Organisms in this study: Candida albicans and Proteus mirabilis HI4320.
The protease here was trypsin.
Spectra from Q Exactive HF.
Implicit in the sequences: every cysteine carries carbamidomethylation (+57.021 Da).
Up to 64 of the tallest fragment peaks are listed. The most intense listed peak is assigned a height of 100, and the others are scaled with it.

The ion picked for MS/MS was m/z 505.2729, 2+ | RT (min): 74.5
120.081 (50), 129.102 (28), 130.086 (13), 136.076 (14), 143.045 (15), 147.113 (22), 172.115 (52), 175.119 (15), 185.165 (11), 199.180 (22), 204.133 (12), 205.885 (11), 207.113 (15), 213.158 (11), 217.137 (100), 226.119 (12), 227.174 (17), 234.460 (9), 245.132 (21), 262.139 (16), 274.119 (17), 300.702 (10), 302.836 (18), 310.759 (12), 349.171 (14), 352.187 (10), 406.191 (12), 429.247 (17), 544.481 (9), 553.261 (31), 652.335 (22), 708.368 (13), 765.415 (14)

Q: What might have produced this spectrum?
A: MIIVFGSDK
Probability: 0.99

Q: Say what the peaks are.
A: 120.081 immonium F | 129.102 y1-H2O+ | 130.086 y1-NH3+ | 147.113 y1+ | 185.165 internal IV-CO | 199.180 internal II-CO | 213.158 internal IV | 217.137 a2+ | 227.174 internal II | 245.132 b2+ | 262.139 y2+ | 349.171 y3+ | 406.191 y4+ | 553.261 y5+ | 652.335 y6+ | 765.415 y7+